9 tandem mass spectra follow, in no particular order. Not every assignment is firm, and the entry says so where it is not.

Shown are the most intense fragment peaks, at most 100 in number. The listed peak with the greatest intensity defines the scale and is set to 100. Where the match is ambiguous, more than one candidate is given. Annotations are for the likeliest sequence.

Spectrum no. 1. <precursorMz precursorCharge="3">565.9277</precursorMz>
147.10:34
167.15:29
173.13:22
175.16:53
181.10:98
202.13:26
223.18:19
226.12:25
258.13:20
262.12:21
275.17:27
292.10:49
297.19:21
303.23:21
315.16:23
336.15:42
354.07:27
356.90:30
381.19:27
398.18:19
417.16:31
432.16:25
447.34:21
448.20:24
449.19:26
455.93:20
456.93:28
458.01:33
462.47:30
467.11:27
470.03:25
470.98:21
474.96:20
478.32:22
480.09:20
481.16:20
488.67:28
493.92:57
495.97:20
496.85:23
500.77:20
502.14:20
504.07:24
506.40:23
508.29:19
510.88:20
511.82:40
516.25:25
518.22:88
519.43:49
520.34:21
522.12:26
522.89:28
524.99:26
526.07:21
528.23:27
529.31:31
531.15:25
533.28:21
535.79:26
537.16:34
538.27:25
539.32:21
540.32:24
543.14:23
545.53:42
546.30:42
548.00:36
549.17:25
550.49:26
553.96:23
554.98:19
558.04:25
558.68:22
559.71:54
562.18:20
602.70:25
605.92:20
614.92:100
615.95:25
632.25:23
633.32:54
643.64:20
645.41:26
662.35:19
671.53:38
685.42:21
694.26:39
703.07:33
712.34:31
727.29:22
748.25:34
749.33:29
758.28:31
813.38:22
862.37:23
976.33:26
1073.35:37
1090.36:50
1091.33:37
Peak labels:
mz,ion
175.16,y1 +R
303.23,y2 +K
417.16,y3 +N
518.22,y4 +T
633.32,y5 +N(deam)
748.25,y6 +D
862.37,y7 +N
432.16,y7++
976.33,y8 +N
488.67,y8++
1090.36,y9 +N
545.53,y9++
602.70,y10++ +I
703.07,y12++ +NS
511.82,y13+++ +Q
292.10,b2 +YQ
474.96,b8++
1091.33,y9 isotope
Best hit: YQNSINNNDN(deam)TNKR (prob. 90%) or YQNSINNNDNTN(deam)KR (prob. 10%)
PTMs: deamidation on N10 | Formula: C67H106N24O28 | Calculated monoisotopic mass: 1694.7608 Da | Precursor mass error: +0.3 ppm | Backbone bonds with an ion: 12 of 13

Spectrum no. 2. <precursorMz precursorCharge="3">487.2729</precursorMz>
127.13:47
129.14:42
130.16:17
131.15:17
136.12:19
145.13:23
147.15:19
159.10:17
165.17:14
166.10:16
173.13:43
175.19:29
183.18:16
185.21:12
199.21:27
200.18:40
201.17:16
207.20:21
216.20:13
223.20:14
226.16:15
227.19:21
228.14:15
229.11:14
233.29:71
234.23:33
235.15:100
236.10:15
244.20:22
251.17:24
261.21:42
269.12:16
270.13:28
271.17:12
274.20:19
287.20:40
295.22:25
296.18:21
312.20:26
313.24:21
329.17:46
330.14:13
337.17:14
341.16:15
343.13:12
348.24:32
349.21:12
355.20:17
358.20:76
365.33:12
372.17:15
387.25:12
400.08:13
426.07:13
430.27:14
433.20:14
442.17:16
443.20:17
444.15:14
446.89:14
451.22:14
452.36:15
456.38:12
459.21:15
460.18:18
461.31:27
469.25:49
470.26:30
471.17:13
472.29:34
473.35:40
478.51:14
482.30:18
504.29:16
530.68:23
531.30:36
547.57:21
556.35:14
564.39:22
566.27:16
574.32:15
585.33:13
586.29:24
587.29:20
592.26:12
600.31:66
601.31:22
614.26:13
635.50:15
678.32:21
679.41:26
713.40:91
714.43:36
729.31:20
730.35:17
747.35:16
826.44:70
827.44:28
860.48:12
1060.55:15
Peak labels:
mz,ion
175.19,y1 +R
329.17,y3 +PG
430.27,y4 +T
600.31,y6 +IG
713.40,y7 +I
826.44,y8 +I
482.30,y9++ +H
1060.55,y10 +P
531.30,y10++
173.13,b2 +GN(deam)
287.20,b3 +N
400.08,b4 +I
747.35,b7 +PHI
860.48,b8 +I
566.27,b11++ +IGT
145.13,a2
601.31,y6 isotope
714.43,y7 isotope
827.44,y8 isotope
Best hit: GN(deam)NIPHIIIGTPGR (prob. 98%)
PTMs: deamidation on N2 | Formula: C64H106N20O19 | Calculated monoisotopic mass: 1458.7943 Da | Precursor mass error: +1.8 ppm | Backbone bonds with an ion: 10 of 13

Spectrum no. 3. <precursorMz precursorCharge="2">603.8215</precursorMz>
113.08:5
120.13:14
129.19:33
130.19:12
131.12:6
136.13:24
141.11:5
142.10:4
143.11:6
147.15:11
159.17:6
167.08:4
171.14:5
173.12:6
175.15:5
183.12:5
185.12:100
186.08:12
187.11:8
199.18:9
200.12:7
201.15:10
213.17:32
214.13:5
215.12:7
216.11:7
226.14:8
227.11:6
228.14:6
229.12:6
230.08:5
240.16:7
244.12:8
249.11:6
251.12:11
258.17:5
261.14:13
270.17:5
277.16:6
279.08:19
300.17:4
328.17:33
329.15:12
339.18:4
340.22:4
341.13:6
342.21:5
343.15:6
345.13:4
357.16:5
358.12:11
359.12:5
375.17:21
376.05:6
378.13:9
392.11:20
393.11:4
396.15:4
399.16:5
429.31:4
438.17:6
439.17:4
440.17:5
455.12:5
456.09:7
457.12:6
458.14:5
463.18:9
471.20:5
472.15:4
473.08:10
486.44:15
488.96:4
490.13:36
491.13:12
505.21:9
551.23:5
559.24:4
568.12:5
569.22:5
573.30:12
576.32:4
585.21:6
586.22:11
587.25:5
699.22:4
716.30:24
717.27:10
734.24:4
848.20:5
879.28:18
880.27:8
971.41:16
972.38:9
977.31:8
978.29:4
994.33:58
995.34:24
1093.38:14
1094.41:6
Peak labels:
mz,ion
147.15,y1 +K
261.14,y2 +N
375.17,y3 +N
490.13,y4 +N(deam)
716.30,y6 +LL
879.28,y7 +Y
994.33,y8 +D
1093.38,y9 +V
213.17,b2 +IV
328.17,b3 +D
129.19,y1-H2O
244.12,y2-NH3
357.16,y3-H2O
358.12,y3-NH3
185.12,a2
300.17,a3
463.18,a4
473.08,b4-H2O or y4-NH3
586.22,b5-H2O or y5-NH3
136.13,imm Y
376.05,y3 isotope
880.27,y7 isotope
995.34,y8 isotope
1094.41,y9 isotope
Best hit: IVDYLLN(deam)NNK (prob. 95%) or IVDYLLNN(deam)NK (prob. 5%)
PTMs: deamidation on N7 | Formula: C54H87N13O18 | Calculated monoisotopic mass: 1205.6292 Da | Precursor mass error: -0.6 ppm | Backbone bonds with an ion: 8 of 9

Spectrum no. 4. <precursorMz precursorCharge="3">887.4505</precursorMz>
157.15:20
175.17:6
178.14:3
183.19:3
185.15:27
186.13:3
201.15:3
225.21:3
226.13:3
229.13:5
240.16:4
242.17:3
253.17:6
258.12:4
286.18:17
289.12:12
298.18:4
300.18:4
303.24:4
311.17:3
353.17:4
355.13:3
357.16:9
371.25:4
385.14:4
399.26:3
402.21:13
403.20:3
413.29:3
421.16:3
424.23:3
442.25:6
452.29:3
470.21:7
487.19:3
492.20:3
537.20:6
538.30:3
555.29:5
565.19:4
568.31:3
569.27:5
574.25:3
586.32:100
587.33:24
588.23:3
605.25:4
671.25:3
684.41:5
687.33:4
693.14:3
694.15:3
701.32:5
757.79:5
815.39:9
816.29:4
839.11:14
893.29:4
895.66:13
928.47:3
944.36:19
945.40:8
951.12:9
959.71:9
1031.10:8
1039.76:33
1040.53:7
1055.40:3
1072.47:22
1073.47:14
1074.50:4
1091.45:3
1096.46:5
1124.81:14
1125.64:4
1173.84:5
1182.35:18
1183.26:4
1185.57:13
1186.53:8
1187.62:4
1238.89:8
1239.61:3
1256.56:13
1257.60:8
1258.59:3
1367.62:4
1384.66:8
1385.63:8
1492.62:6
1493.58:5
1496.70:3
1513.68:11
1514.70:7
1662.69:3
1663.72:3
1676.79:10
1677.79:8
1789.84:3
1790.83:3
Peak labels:
mz,ion
175.17,y1 +R
303.24,y2 +Q
402.21,y3 +V
586.32,y5 +PS
701.32,y6 +D
815.39,y7 +N
944.36,y8 +E
1072.47,y9 +K
1185.57,y10 +I
1256.56,y11 +A
1384.66,y12 +Q
1513.68,y13 +E
1676.79,y14 +Y
839.11,y14++
1789.84,y15 +L
895.66,y15++
959.71,y16++ +Q
1039.76,y17++ +C(cam)
1124.81,y19++ +GI
1182.35,y20++ +N(deam)
185.15,b2 +LA
298.18,b3 +L
413.29,b4 +N(deam)
470.21,b5 +G
286.18,y2-NH3
568.31,y5-H2O
569.27,y5-NH3
1239.61,y11-NH3
1367.62,y12-NH3
1496.70,y13-NH3
452.29,b5-H2O
442.25,a5
555.29,a6
157.15,a2 or y1-H2O
403.20,y3 isotope
587.33,y5 isotope
816.29,y7 isotope
945.40,y8 isotope
1073.47,y9 isotope
1186.53,y10 isotope
1257.60,y11 isotope
1385.63,y12 isotope
1514.70,y13 isotope
1677.79,y14 isotope
1790.83,y15 isotope
Best hit: LALN(deam)GIC(cam)QLYEQAIKENDPSVQR (prob. 95%)
PTMs: deamidation on N4 and carbamidomethylation on C7 | Formula: C114H186N32O39S | Calculated monoisotopic mass: 2659.3276 Da | Precursor mass error: +0.8 ppm | Backbone bonds with an ion: 20 of 22

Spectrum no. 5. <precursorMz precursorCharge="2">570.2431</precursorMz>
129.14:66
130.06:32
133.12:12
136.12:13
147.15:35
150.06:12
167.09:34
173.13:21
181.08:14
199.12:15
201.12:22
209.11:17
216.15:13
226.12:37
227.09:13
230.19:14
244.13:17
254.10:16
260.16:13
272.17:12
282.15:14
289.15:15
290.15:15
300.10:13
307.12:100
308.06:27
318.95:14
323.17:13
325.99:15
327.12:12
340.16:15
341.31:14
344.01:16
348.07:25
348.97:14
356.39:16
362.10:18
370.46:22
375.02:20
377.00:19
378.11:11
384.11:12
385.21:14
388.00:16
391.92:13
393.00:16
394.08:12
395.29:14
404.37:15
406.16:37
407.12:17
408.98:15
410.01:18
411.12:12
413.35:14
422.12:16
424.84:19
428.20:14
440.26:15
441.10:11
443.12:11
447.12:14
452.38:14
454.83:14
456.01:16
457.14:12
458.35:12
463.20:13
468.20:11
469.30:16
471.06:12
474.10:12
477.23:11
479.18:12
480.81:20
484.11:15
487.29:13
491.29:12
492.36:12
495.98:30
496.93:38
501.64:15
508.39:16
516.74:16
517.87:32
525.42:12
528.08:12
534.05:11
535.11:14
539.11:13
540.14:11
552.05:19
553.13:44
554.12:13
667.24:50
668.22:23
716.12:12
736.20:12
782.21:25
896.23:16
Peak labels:
mz,ion
147.15,y1 +K
307.12,y2 +C(cam)
406.16,y3 +V
553.13,y4 +F
667.24,y5 +N
782.21,y6 +N(deam)
896.23,y7 +N
244.13,b2 +EN
129.14,y1-H2O
226.12,b2-H2O
340.16,b3-H2O
216.15,a2
554.12,y4 isotope
668.22,y5 isotope
Best hit: ENNN(deam)NFVC(cam)K (prob. 70%) or ENNNN(deam)FVC(cam)K (prob. 25%)

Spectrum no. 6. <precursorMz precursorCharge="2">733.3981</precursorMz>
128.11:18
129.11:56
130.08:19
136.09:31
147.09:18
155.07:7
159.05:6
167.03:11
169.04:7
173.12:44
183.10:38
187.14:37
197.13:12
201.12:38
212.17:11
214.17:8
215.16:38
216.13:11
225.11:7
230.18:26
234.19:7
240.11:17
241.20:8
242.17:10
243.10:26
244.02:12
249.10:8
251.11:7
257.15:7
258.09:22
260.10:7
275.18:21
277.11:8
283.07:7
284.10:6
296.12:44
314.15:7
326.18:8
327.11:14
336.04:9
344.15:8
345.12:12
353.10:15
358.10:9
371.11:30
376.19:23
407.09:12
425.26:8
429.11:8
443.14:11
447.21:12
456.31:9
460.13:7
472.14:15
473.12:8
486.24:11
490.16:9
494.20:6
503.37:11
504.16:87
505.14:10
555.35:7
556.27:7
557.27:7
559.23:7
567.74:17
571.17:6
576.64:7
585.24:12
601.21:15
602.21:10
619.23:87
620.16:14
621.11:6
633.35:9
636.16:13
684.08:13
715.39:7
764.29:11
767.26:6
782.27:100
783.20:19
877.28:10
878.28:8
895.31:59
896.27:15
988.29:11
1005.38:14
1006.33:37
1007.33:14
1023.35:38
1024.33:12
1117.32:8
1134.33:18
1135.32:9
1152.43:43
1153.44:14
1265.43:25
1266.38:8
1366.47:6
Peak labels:
mz,ion
147.09,y1 +K
275.18,y2 +K
376.19,y3 +T
447.21,y4 +A
504.16,y5 +G
619.23,y6 +N(deam)
782.27,y7 +Y
895.31,y8 +L
1023.35,y9 +Q
1152.43,y10 +E
576.64,y10++
1265.43,y11 +L
633.35,y11++
1366.47,y12 +T
201.12,b2 +VT
314.15,b3 +L
443.14,b4 +E
571.17,b5 +Q
129.11,y1-H2O
257.15,y2-H2O
258.09,y2-NH3
358.10,y3-H2O
429.11,y4-H2O
486.24,y5-H2O
601.21,y6-H2O
764.29,y7-H2O
877.28,y8-H2O
1005.38,y9-H2O
183.10,b2-H2O
296.12,b3-H2O
425.26,b4-H2O
173.12,a2
684.08,b6 or y12++
136.09,imm Y
505.14,y5 isotope
620.16,y6 isotope
783.20,y7 isotope
896.27,y8 isotope
1024.33,y9 isotope
1153.44,y10 isotope
1266.38,y11 isotope
Best hit: VTLEQLYN(deam)GATKK (prob. 99%)
PTMs: deamidation on N8 | Formula: C65H108N16O22 | Calculated monoisotopic mass: 1464.7824 Da | Precursor mass error: -0.5 ppm | Backbone bonds with an ion: 12 of 12

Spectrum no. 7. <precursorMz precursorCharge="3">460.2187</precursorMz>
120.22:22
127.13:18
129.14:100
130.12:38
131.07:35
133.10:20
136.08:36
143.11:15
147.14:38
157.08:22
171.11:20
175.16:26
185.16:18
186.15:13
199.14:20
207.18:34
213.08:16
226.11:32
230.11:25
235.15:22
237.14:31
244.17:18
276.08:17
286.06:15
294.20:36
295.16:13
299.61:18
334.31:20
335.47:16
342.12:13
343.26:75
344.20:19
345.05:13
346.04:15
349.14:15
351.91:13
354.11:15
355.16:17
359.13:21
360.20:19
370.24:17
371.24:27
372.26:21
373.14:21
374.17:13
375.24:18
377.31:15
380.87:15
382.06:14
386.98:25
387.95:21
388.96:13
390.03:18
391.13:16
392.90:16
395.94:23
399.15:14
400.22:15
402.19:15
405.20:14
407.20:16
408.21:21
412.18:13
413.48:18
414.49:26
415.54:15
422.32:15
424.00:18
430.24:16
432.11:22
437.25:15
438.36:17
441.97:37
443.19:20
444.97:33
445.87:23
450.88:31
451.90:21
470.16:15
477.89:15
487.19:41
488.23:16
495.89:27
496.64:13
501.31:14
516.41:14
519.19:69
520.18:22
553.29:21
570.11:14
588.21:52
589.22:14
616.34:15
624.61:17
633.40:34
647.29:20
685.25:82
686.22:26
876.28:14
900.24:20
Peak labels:
mz,ion
147.14,y1 +K
294.20,y2 +F
422.32,y3 +Q
519.19,y4 +P
647.29,y5 +K
495.89,y8++ +NND
553.29,y9++ +N(deam)
633.40,y10++ +C(cam)
129.14,y1-H2O
120.22,imm F
520.18,y4 isotope
Best hit: LC(cam)N(deam)NNDKPQFK (prob. 70%) or LC(cam)NN(deam)NDKPQFK (prob. 25%)

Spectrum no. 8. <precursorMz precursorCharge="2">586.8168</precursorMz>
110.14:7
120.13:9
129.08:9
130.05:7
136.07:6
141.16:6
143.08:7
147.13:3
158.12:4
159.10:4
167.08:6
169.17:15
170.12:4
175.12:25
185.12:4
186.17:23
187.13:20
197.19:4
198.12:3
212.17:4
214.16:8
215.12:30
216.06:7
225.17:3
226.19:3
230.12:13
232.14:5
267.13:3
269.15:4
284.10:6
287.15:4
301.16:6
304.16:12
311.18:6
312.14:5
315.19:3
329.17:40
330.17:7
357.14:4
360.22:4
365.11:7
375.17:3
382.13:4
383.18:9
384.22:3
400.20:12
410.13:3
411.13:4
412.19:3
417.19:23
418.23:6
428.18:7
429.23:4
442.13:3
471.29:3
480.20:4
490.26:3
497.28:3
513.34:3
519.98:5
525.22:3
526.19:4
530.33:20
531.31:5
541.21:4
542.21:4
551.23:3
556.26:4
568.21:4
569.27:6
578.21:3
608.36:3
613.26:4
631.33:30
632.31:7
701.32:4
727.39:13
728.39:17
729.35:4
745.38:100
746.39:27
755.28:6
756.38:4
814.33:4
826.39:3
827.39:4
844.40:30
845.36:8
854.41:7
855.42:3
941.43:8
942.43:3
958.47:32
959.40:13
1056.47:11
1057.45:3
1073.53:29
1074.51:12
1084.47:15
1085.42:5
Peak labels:
mz,ion
175.12,y1 +R
304.16,y2 +Q(deam)
418.23,y3 +N
531.31,y4 +L
844.40,y7 +LSL
1073.53,y9 +NN(deam)
214.16,b2 +VN
329.17,b3 +N(deam)
442.13,b4 +L
158.12,y1-NH3
287.15,y2-NH3
400.20,y3-H2O
1056.47,y9-NH3
311.18,b3-H2O
186.17,a2
301.16,a3
727.39,a7
845.36,y7 isotope
1057.45,y9-NH3 isotope
1074.51,y9 isotope
Best hit: VNN(deam)LSLLNQ(deam)R (prob. 75%) or VN(deam)NLSLLNQ(deam)R (prob. 25%)

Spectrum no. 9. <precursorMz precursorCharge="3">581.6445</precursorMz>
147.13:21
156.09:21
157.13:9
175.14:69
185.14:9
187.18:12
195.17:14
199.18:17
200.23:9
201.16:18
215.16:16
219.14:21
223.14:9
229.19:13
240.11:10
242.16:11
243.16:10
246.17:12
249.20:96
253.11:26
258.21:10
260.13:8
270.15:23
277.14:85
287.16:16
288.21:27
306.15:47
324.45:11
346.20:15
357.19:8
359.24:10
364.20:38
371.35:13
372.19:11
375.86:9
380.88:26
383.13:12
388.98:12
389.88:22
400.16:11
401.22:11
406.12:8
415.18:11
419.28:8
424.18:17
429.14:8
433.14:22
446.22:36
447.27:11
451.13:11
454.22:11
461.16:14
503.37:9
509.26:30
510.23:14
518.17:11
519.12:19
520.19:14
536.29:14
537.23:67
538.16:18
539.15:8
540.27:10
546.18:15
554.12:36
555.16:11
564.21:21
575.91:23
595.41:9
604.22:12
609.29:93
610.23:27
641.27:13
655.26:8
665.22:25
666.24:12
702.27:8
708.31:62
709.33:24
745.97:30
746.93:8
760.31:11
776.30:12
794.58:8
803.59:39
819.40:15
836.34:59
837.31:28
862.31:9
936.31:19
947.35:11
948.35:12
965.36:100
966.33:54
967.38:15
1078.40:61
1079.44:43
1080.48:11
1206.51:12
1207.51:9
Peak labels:
mz,ion
175.14,y1 +R
246.17,y2 +A
359.24,y3 +I
446.22,y4 +S
609.29,y5 +Y
708.31,y6 +V
836.34,y7 +Q
965.36,y8 +E
1078.40,y9 +I
1206.51,y10 +K
745.97,y13++ +GNL
803.59,y14++ +N(deam)
253.11,b2 +HN(deam)
424.18,b4 +GN
537.23,b5 +L
665.22,b6 +K
389.88,b7++ +I
454.22,b8++ +E
518.17,b9++ +Q
406.12,b4-H2O
519.12,b5-H2O
575.91,precursor-H2O+++
447.27,y4 isotope
538.16,b5 isotope
610.23,y5 isotope
666.24,b6 isotope
709.33,y6 isotope
837.31,y7 isotope
966.33,y8 isotope
1079.44,y9 isotope
1207.51,y10 isotope
Best hit: HN(deam)GNLKIEQVYSIAR (prob. 99%)
PTMs: deamidation on N2 | Formula: C76H123N23O24 | Calculated monoisotopic mass: 1741.9111 Da | Precursor mass error: +0.3 ppm | Backbone bonds with an ion: 13 of 14

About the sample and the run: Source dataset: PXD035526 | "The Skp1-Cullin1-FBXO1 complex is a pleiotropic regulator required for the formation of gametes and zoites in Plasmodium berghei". This one is from Plasmodium berghei anka. The study examines the role of the SKP1/Cullin1/FBXO1 E3 ubiquitin ligase complex across Plasmodium berghei development. These runs are anti-HA co-immunoprecipitations of HA-tagged complex components (for example RBX1, SKP1, FBXO1, FBXL2, CDPK1) from purified gametocytes or ookinetes, compared with untagged wild-type controls, to identify interacting proteins. Low-resolution MS/MS; allow 0.5 m/z on fragment masses.